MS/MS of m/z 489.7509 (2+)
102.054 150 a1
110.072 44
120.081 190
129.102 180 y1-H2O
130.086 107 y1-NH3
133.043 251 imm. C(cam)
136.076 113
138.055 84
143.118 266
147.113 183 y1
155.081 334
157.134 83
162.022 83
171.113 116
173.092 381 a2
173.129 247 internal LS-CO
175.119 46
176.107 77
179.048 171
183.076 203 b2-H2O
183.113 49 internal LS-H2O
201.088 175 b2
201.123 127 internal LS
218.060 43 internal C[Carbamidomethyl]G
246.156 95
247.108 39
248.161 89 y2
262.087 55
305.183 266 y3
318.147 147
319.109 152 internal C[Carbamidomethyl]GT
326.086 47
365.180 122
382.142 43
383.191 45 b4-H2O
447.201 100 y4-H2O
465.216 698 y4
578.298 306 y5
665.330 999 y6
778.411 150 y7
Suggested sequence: EALSIC[Carbamidomethyl]GTK
Assignment confidence: 99%
Modifications: carbamidomethylation on C6
Calculated mass: 977.4852 Da
Bond coverage: 7 of 8
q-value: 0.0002
Precursor neutral mass: 977.487 Da

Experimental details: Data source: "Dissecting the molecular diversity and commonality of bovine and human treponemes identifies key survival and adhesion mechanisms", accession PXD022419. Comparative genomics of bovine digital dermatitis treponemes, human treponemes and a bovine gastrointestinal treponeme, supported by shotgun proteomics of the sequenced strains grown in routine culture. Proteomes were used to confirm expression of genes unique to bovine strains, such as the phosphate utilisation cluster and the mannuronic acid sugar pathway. Conditions of this sample: organism: Treponema pedis; material: cell pellet. The proteins had been digested by trypsin. What were the spectra measured on? Q Exactive.